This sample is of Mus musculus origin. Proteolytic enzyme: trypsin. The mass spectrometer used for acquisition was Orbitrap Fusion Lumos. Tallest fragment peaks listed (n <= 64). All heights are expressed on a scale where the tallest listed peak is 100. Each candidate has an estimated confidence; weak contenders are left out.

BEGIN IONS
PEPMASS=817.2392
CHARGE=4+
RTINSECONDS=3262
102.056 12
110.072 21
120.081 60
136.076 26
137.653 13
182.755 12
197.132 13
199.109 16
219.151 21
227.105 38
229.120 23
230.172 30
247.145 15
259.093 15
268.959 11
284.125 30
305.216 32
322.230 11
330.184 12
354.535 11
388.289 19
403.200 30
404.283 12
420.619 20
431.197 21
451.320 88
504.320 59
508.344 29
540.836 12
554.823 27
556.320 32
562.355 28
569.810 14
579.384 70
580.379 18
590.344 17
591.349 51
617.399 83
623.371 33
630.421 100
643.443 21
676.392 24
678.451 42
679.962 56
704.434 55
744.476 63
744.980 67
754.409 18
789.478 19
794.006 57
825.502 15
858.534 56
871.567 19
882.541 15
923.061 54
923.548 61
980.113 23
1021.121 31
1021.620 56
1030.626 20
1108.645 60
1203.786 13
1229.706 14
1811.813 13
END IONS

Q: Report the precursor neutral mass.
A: 3264.928 Da, i.e. (m/z − 1.00728) × 4.

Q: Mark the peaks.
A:
m/z 451.32: y1
m/z 579.38: y2
m/z 678.45: y3
m/z 825.50: y4
m/z 882.54: y5
m/z 1108.65: y7
m/z 554.82: y7^2+
m/z 504.32: b2
m/z 617.40: b3
m/z 630.42: b6^2+
m/z 679.96: b7^2+
m/z 744.48: b8^2+
m/z 794.01: b9^2+
m/z 858.53: b10^2+
m/z 923.06: b11^2+
m/z 562.36: y2-NH3
m/z 1021.12: b13-H2O^2+
m/z 1021.62: b13-NH3^2+
m/z 197.13: VP internal
m/z 199.11: PE-CO internal
m/z 219.15: FV-CO internal
m/z 227.11: PE internal
m/z 229.12: VE internal
m/z 247.15: FV internal
m/z 259.09: EE internal
m/z 284.13: PEG internal
m/z 431.20: PEGF internal
m/z 871.57: PLK[TMTpro]VE internal
m/z 102.06: imm. E
m/z 120.08: imm. F
m/z 305.22: whole tag
m/z 744.98: b8^2+ iso1

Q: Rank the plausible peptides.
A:
* [TMTpro]-AQLPLK[TMTpro]VEVEEITVPEGFVQK[TMTpro], probability 0.99

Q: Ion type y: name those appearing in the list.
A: y1, y2, y3, y4, y5 and y7.

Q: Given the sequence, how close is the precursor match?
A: +3.7 ppm, based on a calculated m/z of 817.2362.

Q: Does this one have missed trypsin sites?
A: 1 in total, after K6.